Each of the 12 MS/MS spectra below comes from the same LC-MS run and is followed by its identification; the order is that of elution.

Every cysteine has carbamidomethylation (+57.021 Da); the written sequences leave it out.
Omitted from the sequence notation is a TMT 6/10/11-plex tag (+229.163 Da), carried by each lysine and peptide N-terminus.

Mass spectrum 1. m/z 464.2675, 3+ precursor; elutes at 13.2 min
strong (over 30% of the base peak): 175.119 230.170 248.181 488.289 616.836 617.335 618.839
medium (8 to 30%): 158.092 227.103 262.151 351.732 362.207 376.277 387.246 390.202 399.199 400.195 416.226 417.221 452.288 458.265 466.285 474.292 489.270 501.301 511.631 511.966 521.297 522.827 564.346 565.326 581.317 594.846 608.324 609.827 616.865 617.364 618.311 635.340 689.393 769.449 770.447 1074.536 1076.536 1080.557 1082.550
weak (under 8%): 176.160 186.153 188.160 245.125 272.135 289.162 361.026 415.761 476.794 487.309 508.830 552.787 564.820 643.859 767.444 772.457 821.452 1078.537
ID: CVEKPGSR - 99%
Molecular formula: C53[13C]8H105N15[15N]2O17S
Theoretical neutral mass: 1389.7804 Da
From protein: Mitochondrial import inner membrane translocase subunit Tim8 B (Timm8b, P62078)
Residues: 40-47
Observed mass: 1389.781 Da
Fragment matches: 158.092 (y1-17) | 175.119 (y1) | 230.170 (tag ion) | 245.125 (y2-17) | 262.151 (y2) | 362.207 (a1) | 387.246 (y5^2+) | 390.202 (b1) | 399.199 (y4-17) | 416.226 (y4) | 458.265 (precursor-18^3+) | 488.289 (b4^2+) | 489.270 (b2) | 501.301 (y7^2+) | 565.326 (b6^2+) | 618.311 (b3)

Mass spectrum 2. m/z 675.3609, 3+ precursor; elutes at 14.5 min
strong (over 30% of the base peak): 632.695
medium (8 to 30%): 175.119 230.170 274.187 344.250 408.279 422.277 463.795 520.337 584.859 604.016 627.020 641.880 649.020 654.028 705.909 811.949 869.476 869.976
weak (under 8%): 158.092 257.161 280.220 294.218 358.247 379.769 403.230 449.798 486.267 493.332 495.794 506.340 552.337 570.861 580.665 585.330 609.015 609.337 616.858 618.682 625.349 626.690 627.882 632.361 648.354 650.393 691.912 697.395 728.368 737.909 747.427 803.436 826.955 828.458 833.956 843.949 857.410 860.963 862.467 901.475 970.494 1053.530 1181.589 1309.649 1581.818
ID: KQQM(+15.99)LENQM(+15.99)EVR - 99%
Molecular formula: C78[13C]8H148N22[15N]2O27S2
Theoretical neutral mass: 2023.0596 Da
From protein: Spectrin beta chain (Sptbn1, A6JQC5)
Residues: 1421-1432
Observed mass: 2023.061 Da
Fragment matches: 158.092 (y1-17) | 175.119 (y1) | 230.170 (tag ion) | 257.161 (y2-17) | 274.187 (y2) | 294.218 (b1^2+) | 358.247 (b2^2+) | 403.230 (y3) | 422.277 (b3^2+) | 486.267 (y4-64) | 495.794 (b4^2+) | 552.337 (b5^2+) | 616.858 (b6^2+) | 654.028 (precursor-64^3+) | 728.368 (y6-64) | 737.909 (b8^2+) | 857.410 (y7-64) | 970.494 (y8-64)

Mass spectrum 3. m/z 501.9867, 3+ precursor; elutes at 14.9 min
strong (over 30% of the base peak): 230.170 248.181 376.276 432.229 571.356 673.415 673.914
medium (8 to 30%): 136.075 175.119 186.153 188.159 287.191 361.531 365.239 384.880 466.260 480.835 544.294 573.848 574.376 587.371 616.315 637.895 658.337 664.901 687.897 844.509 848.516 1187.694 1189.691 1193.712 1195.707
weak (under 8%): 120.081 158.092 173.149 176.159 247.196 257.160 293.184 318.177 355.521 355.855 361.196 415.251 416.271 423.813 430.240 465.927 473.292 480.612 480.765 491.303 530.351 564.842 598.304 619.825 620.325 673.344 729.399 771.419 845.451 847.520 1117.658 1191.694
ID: GQENLKK - 90%
Molecular formula: C58[13C]12H121N14[15N]3O18
Theoretical neutral mass: 1502.9389 Da
Observed mass: 1502.938 Da
Fragment matches: 230.170 (tag ion) | 287.191 (b1) | 376.276 (y1) | 415.251 (b2) | 423.813 (y3^2+) | 480.835 (y4^2+) | 544.294 (b3) | 564.842 (b6^2+) | 658.337 (b4) | 771.419 (b5)

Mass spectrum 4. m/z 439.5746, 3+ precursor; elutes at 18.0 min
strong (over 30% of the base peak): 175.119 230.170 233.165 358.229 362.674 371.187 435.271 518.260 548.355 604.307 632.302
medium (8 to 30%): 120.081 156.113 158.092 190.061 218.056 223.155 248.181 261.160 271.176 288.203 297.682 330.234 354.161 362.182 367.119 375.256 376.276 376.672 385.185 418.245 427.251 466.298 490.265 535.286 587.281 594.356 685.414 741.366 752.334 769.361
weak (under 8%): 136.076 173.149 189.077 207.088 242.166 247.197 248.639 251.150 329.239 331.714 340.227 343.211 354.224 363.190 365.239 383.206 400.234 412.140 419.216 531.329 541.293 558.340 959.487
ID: QCNHIFLR - 99%
Molecular formula: C55[13C]4H94N17[15N]O14S
Theoretical neutral mass: 1315.7022 Da
From protein: Serine/threonine-protein phosphatase 2A 56 kDa regulatory subunit beta isoform (Ppp2r5b, Q80W83)
Residues: 234-241
Observed mass: 1315.702 Da
Fragment matches: 120.081 (F immonium) | 158.092 (y1-17) | 175.119 (y1) | 223.155 (int HI-28) | 230.170 (tag ion) | 233.165 (int IF-28) | 251.150 (int HI) | 261.160 (int IF) | 271.176 (y2-17) | 288.203 (y2) | 330.234 (a1) | 343.211 (y5^2+) | 358.229 (b1) | 376.672 (b4-17^2+) | 385.185 (b4^2+) | 400.234 (y6^2+) | 412.140 (int CNH) | 418.245 (y3-17) | 435.271 (y3) | 490.265 (a2) | 518.260 (b2) | 531.329 (y4-17) | 548.355 (y4) | 604.307 (a3) | 632.302 (b3) | 685.414 (y5) | 741.366 (a4) | 752.334 (b4-17) | 769.361 (b4) | 959.487 (y7)

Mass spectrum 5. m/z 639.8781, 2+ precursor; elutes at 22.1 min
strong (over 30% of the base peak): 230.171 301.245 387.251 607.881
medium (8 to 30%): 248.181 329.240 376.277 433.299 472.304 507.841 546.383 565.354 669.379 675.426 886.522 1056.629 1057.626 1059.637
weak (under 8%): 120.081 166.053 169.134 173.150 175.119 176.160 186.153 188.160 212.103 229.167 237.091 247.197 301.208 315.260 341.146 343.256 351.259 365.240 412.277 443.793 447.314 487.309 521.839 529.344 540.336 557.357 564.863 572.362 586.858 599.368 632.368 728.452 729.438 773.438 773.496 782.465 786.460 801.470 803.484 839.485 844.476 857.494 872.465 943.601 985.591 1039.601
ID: VM(+15.99)QELGK - 99%
Molecular formula: C50[13C]8H101N11[15N]2O16S
Theoretical neutral mass: 1277.7419 Da
From protein: FERRY endosomal RAB5 effector complex subunit 3 (Ferry3, D4A770)
Residues: 177-183
Observed mass: 1277.742 Da
Fragment matches: 230.171 (tag ion) | 301.245 (a1) | 329.240 (b1) | 376.277 (y1) | 412.277 (b2-64) | 433.299 (y2) | 540.336 (b3-64) | 546.383 (y3) | 607.881 (precursor-64^2+) | 669.379 (b4-64) | 675.426 (y4) | 782.465 (b5-64) | 786.460 (y5-17) | 803.484 (y5) | 839.485 (b6-64) | 886.522 (y6-64)

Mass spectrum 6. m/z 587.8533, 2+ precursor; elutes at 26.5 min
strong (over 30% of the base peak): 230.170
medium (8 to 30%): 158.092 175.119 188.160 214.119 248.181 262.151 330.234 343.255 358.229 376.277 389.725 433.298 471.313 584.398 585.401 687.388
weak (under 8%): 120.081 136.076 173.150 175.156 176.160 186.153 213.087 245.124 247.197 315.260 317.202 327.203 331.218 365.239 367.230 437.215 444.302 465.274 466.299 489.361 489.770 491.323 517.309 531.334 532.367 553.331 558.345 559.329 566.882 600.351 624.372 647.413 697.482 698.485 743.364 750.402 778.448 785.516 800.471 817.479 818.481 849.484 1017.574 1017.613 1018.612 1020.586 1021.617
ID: QLLLSESR - 95%
Molecular formula: C48[13C]4H92N13[15N]O16
Theoretical neutral mass: 1173.6920 Da
From protein: Peptide-N(4)-(N-acetyl-beta-glucosaminyl)asparagine amidase (Ngly1, Q5XI55)
Residues: 419-426
Observed mass: 1173.692 Da
Fragment matches: 158.092 (y1-17) | 175.119 (y1) | 230.170 (tag ion) | 245.124 (y2-17) | 262.151 (y2) | 330.234 (a1) | 358.229 (b1) | 471.313 (b2) | 584.398 (b3) | 697.482 (b4) | 817.479 (y7)

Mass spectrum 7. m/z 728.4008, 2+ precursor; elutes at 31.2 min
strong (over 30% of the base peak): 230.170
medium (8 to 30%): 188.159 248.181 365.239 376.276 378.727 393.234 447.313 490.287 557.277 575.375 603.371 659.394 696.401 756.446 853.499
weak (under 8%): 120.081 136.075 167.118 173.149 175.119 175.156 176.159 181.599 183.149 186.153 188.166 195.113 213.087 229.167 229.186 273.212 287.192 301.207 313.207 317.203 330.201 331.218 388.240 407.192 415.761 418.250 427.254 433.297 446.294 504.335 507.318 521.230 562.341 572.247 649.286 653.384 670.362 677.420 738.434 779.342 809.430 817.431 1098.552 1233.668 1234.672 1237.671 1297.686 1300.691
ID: M(+15.99)EDIFAQK - 90%
Molecular formula: C59[13C]8H108N12[15N]2O19S
Theoretical neutral mass: 1454.7845 Da
From protein: 1-phosphatidylinositol 3-phosphate 5-kinase (Pikfyve, A0A8I5YBG1)
Residues: 1478-1485
Observed mass: 1454.787 Da
Fragment matches: 120.081 (F immonium) | 230.170 (tag ion) | 376.276 (y1) | 504.335 (y2) | 557.277 (b3-64) | 575.375 (y3) | 670.362 (b4-64) | 696.401 (precursor-64^2+) | 817.431 (b5-64)

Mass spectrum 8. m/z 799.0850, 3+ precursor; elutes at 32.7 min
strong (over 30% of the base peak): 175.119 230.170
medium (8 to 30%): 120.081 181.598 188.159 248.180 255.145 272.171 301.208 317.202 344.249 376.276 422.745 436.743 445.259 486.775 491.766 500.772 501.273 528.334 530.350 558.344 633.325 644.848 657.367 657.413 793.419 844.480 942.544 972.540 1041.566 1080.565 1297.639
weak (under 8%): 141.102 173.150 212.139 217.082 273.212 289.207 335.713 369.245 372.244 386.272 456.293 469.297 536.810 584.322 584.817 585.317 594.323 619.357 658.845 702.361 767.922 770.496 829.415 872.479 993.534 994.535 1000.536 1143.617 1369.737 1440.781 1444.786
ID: RPSQSSQVSESSLSSFSLPR - 90%
Molecular formula: C98[13C]4H168N29[15N]O36
Theoretical neutral mass: 2394.2342 Da
From protein: Multiple PDZ domain protein (Mpdz, O55164)
Residues: 1800-1819
Observed mass: 2394.233 Da
Fragment matches: 120.081 (F immonium) | 175.119 (y1) | 230.170 (tag ion) | 255.145 (y2-17) | 272.171 (y2) | 386.272 (b1) | 436.743 (b6^2+) | 491.766 (b7-18^2+) | 500.772 (b7^2+) | 501.273 (b7^2+ isotope) | 584.817 (b9-18^2+) | 585.317 (b9-18^2+ isotope) | 619.357 (y5) | 793.419 (y7) | 844.480 (a6) | 872.479 (b6) | 972.540 (a7) | 993.534 (y9) | 994.535 (y9 isotope) | 1000.536 (b7) | 1080.565 (y10)

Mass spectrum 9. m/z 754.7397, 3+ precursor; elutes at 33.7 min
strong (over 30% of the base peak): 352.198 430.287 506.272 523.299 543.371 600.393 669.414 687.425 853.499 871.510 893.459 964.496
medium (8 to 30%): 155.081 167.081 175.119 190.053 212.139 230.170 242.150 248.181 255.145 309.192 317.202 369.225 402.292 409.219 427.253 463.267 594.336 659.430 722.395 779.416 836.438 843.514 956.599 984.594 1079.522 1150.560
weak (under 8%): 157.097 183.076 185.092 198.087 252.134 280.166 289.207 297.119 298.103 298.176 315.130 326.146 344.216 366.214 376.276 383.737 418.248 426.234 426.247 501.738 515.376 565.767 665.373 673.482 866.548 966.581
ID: SIIGSPSLQADAGGGGAAPGPPR - 99%
Molecular formula: C94[13C]4H161N28[15N]O32
Theoretical neutral mass: 2261.1967 Da
Observed mass: 2261.197 Da
Fragment matches: 155.081 (int PG) | 157.097 (int SP-28) | 167.081 (int SP-18) | 175.119 (y1) | 185.092 (int SP) | 230.170 (tag ion) | 242.150 (int LQ) | 252.134 (int PGP) | 255.145 (y2-17) | 280.166 (int PSL-18) | 289.207 (a1) | 298.176 (int PSL) | 315.130 (int QAD) | 317.202 (b1) | 352.198 (y3-17) | 369.225 (y3) | 402.292 (a2) | 409.219 (y4-17) | 426.234 (int PSLQ) | 426.247 (y4) | 430.287 (b2) | 506.272 (y5-17) | 515.376 (a3) | 523.299 (y5) | 543.371 (b3) | 594.336 (y6) | 600.393 (b4) | 659.430 (a5) | 665.373 (y7) | 669.414 (b5-18) | 687.425 (b5) | 722.395 (y8) | 779.416 (y9) | 836.438 (y10) | 843.514 (a7) | 853.499 (b7-18) | 871.510 (b7) | 893.459 (y11) | 956.599 (a8) | 964.496 (y12) | 966.581 (b8-18) | 984.594 (b8) | 1079.522 (y13) | 1150.560 (y14)

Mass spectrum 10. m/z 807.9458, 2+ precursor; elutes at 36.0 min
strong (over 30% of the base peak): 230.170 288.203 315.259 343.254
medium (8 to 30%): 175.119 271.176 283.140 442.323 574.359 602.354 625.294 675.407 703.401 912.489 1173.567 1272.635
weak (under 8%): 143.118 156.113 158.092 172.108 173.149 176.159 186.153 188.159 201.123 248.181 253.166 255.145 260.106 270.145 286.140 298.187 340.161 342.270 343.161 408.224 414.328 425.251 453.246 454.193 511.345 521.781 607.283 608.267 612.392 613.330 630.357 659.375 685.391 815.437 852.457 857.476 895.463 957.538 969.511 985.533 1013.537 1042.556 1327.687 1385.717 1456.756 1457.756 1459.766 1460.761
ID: IVCTPGQGLGDLR - 99%
Molecular formula: C66[13C]4H120N19[15N]O21S
Theoretical neutral mass: 1613.8762 Da
From protein: Transportin 3 (Tnpo3, D4AAM0)
Residues: 310-322
Observed mass: 1613.877 Da
Fragment matches: 158.092 (y1-17) | 175.119 (y1) | 230.170 (tag ion) | 260.106 (int VC) | 271.176 (y2-17) | 283.140 (int PGQ) | 286.140 (int LGD) | 288.203 (y2) | 315.259 (a1) | 340.161 (int PGQG) | 343.161 (int GLGD) | 343.254 (b1) | 408.224 (y8^2+) | 414.328 (a2) | 442.323 (b2) | 453.246 (int PGQGL) | 574.359 (a3) | 602.354 (b3) | 613.330 (y6-17) | 630.357 (y6) | 675.407 (a4) | 685.391 (b4-18) | 703.401 (b4) | 815.437 (y8) | 857.476 (b6) | 895.463 (y9-17) | 912.489 (y9) | 957.538 (a7) | 985.533 (b7) | 1013.537 (y10) | 1042.556 (b8) | 1173.567 (y11) | 1272.635 (y12) | 1327.687 (b11)

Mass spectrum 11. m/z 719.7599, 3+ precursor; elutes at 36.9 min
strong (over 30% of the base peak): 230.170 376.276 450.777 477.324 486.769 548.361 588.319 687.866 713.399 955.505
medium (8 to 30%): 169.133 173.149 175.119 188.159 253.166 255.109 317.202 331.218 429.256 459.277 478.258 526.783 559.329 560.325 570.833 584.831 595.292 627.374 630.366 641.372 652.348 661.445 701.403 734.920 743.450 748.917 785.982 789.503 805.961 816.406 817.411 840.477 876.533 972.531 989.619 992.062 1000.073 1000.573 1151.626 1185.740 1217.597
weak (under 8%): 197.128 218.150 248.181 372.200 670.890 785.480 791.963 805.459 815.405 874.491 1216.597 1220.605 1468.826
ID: TQELRDPVLSGAIATK - 99%
Molecular formula: C89[13C]8H167N23[15N]2O29
Theoretical neutral mass: 2156.2571 Da
From protein: Choline/ethanolamine kinase (Chkb, O54783)
Residues: 155-170
Observed mass: 2156.258 Da
Fragment matches: 169.133 (int PV-28) | 197.128 (int PV) | 230.170 (tag ion) | 331.218 (b1) | 376.276 (y1) | 429.256 (b5^2+) | 459.277 (b2) | 477.324 (y2) | 478.258 (b6-17^2+) | 486.769 (b6^2+) | 526.783 (b7-17^2+) | 548.361 (y3) | 560.325 (a3) | 584.831 (b8^2+) | 588.319 (b3) | 641.372 (b9^2+) | 661.445 (y4) | 701.403 (b4) | 713.399 (b11^2+) | 748.917 (b12^2+) | 785.480 (y13^2+) | 785.982 (y13^2+ isotope) | 789.503 (y6) | 805.459 (b13^2+) | 805.961 (b13^2+ isotope) | 840.477 (b5-17) | 876.533 (y7) | 955.505 (b6-17) | 972.531 (b6) | 989.619 (y8) | 1151.626 (b8-17) | 1185.740 (y10)

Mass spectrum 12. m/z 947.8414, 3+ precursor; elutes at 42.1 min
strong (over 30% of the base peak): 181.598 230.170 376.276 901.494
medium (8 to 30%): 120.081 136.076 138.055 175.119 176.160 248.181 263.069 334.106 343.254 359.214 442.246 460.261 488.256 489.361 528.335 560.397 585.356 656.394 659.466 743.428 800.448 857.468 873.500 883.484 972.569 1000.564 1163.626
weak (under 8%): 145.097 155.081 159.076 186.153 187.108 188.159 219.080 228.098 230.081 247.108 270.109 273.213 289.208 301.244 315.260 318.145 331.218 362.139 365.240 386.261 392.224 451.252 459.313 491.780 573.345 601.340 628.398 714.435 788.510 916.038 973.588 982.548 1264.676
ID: IGQGASGTVYTAM(+15.99)DVATGQEVAIK - 99%
Molecular formula: C117[13C]8H207N29[15N]2O41S
Theoretical neutral mass: 2840.4996 Da
From protein: Serine/threonine-protein kinase PAK 1 (Pak1, P35465)
Residues: 275-298
Observed mass: 2840.502 Da
Fragment matches: 136.076 (Y immonium) | 159.076 (int AS) | 219.080 (int AM(+15.99)) | 230.170 (tag ion) | 263.069 (int M(+15.99)D) | 315.260 (a1) | 334.106 (int AM(+15.99)D) | 343.254 (b1) | 362.139 (int M(+15.99)DV) | 376.276 (y1) | 489.361 (y2) | 528.335 (b3) | 560.397 (y3) | 573.345 (y9^2+) | 585.356 (b4) | 628.398 (a5) | 656.394 (b5) | 659.466 (y4) | 743.428 (b6) | 788.510 (y5) | 800.448 (b7) | 873.500 (a8) | 883.484 (b8-18) | 901.494 (b8) | 972.569 (a9) | 973.588 (y7) | 982.548 (b9-18) | 1000.564 (b9) | 1163.626 (b10) | 1264.676 (b11)

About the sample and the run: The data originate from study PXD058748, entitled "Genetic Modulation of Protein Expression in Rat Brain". Source species: Rattus norvegicus. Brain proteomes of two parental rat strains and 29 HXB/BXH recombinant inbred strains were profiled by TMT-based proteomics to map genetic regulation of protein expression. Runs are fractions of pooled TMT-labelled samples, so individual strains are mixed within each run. Experimental condition: material: whole brain. The digestion used trypsin. Spectra were recorded on Orbitrap Fusion using HCD fragmentation.